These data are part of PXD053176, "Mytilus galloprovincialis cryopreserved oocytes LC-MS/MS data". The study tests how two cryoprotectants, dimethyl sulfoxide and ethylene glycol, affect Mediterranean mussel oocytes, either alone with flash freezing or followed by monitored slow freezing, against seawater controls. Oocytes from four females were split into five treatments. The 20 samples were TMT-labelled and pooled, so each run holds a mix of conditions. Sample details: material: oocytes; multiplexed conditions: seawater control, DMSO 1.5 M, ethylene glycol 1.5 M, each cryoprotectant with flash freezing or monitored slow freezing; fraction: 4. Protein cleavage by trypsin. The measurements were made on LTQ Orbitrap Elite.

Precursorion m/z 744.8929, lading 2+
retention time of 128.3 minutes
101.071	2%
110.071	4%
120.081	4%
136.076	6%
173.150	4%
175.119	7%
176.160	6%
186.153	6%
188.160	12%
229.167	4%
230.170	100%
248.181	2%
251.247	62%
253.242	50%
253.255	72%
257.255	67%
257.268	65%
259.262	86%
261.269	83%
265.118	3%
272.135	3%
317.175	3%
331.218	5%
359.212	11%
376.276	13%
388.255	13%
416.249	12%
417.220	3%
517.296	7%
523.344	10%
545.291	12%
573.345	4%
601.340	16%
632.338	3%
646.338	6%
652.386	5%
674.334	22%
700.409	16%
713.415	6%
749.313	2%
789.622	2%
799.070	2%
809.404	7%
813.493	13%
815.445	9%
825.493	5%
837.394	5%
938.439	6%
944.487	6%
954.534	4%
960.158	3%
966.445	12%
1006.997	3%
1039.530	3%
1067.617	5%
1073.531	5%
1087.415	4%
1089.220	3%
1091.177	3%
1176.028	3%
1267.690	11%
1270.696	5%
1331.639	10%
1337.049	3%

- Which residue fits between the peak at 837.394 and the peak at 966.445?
  Gap: 129.051 | Match: glutamate (E) | Residue mass: 129.043

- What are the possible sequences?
  #1 (tmt)-WEEYEFK(tmt) (firm)

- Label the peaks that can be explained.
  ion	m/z
immonium F	120.081
immonium Y	136.076
tag ion	230.170
y1	376.276
a1	388.255
b1	416.249
a2	517.296
y2	523.344
b2	545.291
a3	646.338
y3	652.386
b3	674.334
a4	809.404
y4	815.445
b4	837.394
a5	938.439
y5	944.487
b5	966.445
y6	1073.531

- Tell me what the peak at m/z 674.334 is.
  The ion b3 accounts for m/z 674.334: the first 3 residues (WEE), charge 1+.

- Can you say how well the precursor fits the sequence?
  Against the calculated m/z of 744.8924, the error is +0.7 ppm.

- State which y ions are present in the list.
  y1, y2, y3, y4, y5 and y6.

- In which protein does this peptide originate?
  Lipase maturation factor 1/2 C-terminal domain-containing protein (MGAL_10B081878, A0A8B6ET15), residues 207 to 213 (shared; other genes: 1).